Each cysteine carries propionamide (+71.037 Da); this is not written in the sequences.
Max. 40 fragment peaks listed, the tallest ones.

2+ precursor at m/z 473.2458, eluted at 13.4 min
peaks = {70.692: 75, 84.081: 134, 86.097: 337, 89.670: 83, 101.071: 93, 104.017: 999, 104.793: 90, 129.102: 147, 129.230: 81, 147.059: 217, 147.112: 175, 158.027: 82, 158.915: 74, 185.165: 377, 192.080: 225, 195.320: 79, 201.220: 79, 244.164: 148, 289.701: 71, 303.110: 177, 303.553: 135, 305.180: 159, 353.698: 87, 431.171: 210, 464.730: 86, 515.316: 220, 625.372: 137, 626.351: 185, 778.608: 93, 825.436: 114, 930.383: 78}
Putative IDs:
1. CQQPIGTK	0.95
Elemental formula: C39H68N12O13S
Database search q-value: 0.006
Protein match: Four and a half LIM domains protein 2 (FHL2, Q2KI95)
Taxon: Bos taurus
Residues whose order the peaks leave open: C1-Q2, P4-I5, G6-T7
Ion assignments:
ion	m/z
Imm-K-NH3	84.081
Imm-L/I	86.097
Imm-Q	101.071
y1-H2O	129.102
a1	147.059
y1	147.112
b2	303.110
y3	305.180
b3	431.171
precursor-NH3++	464.730
y5	515.316
y6-NH3	626.351

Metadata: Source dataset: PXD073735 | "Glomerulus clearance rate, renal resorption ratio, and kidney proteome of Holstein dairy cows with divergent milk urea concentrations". Organism(s): Bos taurus. Enzymatic digestion was performed using trypsin. Mass spectrometer used: Q Exactive HF.